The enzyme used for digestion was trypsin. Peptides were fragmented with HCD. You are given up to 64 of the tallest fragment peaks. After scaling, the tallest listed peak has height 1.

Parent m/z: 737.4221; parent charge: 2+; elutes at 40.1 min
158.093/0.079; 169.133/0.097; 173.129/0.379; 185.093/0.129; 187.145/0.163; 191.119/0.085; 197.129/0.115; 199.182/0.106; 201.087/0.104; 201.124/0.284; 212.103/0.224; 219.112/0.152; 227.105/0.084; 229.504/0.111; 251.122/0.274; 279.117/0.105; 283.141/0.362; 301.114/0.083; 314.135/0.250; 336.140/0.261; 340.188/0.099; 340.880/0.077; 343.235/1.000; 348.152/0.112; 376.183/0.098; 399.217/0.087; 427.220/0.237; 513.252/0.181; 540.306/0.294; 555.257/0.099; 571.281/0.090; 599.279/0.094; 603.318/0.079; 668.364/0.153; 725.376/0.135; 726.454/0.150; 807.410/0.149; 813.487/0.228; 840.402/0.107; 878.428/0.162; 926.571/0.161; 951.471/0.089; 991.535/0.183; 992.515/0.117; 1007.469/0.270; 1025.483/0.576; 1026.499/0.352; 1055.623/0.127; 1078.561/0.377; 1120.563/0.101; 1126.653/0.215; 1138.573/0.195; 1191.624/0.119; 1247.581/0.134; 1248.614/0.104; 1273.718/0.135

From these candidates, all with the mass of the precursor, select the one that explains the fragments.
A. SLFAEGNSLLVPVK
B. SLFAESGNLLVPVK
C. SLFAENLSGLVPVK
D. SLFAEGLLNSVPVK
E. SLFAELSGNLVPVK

SLFAELSGNLVPVK, choice E. Number of matched b and y ions: 6 for A, 6 for B, 6 for C, 6 for D and 8 for E.

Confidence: 0.99
Peak annotations: 343.235 (y3), 173.129 (a2), 201.124 (b2), 813.487 (y8), 1126.653 (y11), 926.571 (y9), 726.454 (y7), 1273.718 (y12), 1055.623 (y10)